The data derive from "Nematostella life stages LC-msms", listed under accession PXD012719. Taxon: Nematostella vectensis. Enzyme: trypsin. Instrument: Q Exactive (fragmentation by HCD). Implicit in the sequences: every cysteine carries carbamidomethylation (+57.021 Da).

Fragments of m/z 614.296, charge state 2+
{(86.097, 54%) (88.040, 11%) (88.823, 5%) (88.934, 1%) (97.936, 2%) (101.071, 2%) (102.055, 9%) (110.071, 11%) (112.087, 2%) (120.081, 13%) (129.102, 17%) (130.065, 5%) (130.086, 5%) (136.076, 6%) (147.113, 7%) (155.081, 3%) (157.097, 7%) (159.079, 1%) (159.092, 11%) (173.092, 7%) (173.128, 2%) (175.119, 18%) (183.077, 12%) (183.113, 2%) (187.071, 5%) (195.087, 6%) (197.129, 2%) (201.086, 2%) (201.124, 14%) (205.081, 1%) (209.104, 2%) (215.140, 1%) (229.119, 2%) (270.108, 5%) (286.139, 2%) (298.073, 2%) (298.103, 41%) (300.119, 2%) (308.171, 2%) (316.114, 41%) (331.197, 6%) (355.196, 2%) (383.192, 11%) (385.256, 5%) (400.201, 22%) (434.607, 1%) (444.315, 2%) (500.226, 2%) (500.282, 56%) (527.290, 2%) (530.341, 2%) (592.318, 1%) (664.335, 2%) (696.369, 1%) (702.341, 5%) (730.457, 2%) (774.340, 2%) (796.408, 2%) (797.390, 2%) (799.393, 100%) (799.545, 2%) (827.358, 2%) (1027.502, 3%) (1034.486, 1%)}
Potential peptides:
1. EADIPSDPVER (near certain)
PTMs: none; Chemical formula: C51H82N14O21; Theoretical neutral mass: 1226.5779 Da; Backbone bonds with an ion: 6 of 10; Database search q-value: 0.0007; Organism: Nematostella vectensis
Fragment annotation: L/I immonium (86.097); D immonium (88.040); a1 (102.055); R-NH3 immonium (112.087); a2 (173.092); y1 (175.119); b2-H2O (183.077); int(AD) (187.071); int(PV) (197.129); b2 (201.086); int(DI-CO) (201.124); int(DI) (229.119); b3-H2O (298.103); int(PSD) (300.119); b3 (316.114); y7^2+ (400.201); y4 (500.282); y6 (702.341); y7 (799.393); y9 (1027.502)